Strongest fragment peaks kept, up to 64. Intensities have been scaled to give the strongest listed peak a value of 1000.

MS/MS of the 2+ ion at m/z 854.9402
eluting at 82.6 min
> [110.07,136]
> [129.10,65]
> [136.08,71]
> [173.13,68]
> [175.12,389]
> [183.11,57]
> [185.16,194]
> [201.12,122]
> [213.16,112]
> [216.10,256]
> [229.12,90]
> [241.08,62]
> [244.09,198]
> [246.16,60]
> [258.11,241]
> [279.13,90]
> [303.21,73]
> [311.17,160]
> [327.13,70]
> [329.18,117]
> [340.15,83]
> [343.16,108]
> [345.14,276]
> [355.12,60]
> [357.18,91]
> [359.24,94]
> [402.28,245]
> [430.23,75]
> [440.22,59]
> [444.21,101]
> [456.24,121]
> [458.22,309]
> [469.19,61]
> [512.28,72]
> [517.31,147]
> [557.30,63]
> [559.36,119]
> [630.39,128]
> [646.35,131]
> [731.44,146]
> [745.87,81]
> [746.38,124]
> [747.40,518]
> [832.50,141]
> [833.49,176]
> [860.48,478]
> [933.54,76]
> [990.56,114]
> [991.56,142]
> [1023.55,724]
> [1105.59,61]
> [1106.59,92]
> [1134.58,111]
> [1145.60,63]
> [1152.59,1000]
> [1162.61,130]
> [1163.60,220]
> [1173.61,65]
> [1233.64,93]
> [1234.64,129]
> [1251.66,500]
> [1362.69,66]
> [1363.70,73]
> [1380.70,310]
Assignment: LSQEVEYLTEDVKR 99%
Chemical formula: C74H121N19O27 | Bonds covered: 12 of 13 | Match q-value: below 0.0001 | Protein: Nucleoprotein TPR (Tpr, F6ZDS4) | Residues: 208-221 | Organism: Mus musculus | Observed mass: 1707.866 Da | Stretches of unproven order: L1-S2
Peaks accounted for:
* 136.08 = immonium Y
* 173.13 = a2
* 175.12 = y1
* 183.11 = b2-H2O
* 201.12 = b2
* 216.10 = internal SQ
* 229.12 = internal EV
* 258.11 = internal QE
* 303.21 = y2
* 311.17 = b3-H2O
* 327.13 = internal SQE-H2O
* 329.18 = b3
* 345.14 = internal SQE
* 357.18 = internal QEV
* 402.28 = y3
* 430.23 = a4
* 440.22 = b4-H2O
* 444.21 = internal SQEV
* 458.22 = b4
* 512.28 = y8++
* 517.31 = y4
* 557.30 = b5
* 646.35 = y5
* 745.87 = y12-H2O++
* 746.38 = y12-NH3++
* 747.40 = y6
* 860.48 = y7
* 1023.55 = y8
* 1134.58 = y9-H2O
* 1152.59 = y9
* 1233.64 = y10-H2O
* 1234.64 = y10-NH3
* 1251.66 = y10
* 1362.69 = y11-H2O
* 1363.70 = y11-H2O iso1
* 1380.70 = y11

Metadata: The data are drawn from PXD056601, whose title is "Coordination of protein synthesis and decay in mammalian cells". Species of origin: Mus musculus. The proteins were cleaved with trypsin. The instrument was Orbitrap Exploris 480, and the fragmentation method was HCD.